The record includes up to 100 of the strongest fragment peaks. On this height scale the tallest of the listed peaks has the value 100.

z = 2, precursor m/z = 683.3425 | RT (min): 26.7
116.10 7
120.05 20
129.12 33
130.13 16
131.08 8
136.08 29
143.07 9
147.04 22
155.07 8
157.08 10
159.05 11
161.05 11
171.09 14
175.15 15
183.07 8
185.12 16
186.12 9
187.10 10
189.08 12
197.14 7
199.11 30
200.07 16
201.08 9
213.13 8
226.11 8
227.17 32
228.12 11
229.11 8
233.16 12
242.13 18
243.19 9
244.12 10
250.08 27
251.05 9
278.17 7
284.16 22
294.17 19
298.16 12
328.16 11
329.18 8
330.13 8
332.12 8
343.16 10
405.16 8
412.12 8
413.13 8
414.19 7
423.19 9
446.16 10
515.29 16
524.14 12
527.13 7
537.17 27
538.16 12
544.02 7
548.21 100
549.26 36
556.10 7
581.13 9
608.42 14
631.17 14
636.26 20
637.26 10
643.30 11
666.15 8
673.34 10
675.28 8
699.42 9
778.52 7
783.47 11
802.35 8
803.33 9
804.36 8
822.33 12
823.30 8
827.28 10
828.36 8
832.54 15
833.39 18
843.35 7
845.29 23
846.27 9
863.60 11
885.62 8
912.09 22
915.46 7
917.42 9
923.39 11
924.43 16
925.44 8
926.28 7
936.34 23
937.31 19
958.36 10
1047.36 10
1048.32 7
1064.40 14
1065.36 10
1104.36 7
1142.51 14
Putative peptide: STLQNWVNEFK, firm
Theoretical neutral mass: 1364.6725 Da
Mass error: -1.5 ppm
Intensity explained: 25%
Bonds covered: 9 of 10
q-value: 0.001
Protein match: Chromatin-remodeling complex ATPase chain Iswi (Iswi, Q24368)
Residues: 187-197
Measured neutral mass: 1364.670 Da
Order not fixed by the main ion series: S1-T2
Matched peaks: immonium F 120.05, y1-H2O 129.12, y1 147.04, immonium W 159.05, a2 161.05, b2-H2O 171.09, b2 189.08, b3-H2O 284.16, y2 294.17, y3-H2O 405.16, b4-H2O 412.12, y3 423.19, b5-NH3 527.13, y4 537.17, y4 13C 538.16, y5 636.26, y5 13C 637.26, y6 822.33, y6 13C 823.30, a8 915.46, y7 936.34, y8 1064.40, y8 13C 1065.36

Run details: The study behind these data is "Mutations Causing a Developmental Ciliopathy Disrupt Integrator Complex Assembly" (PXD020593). Species in the dataset: Drosophila melanogaster and Homo sapiens. Protein cleavage by trypsin. The mass spectrometer used for acquisition was Orbitrap Fusion. Expect fragment mass errors of up to 0.5 m/z.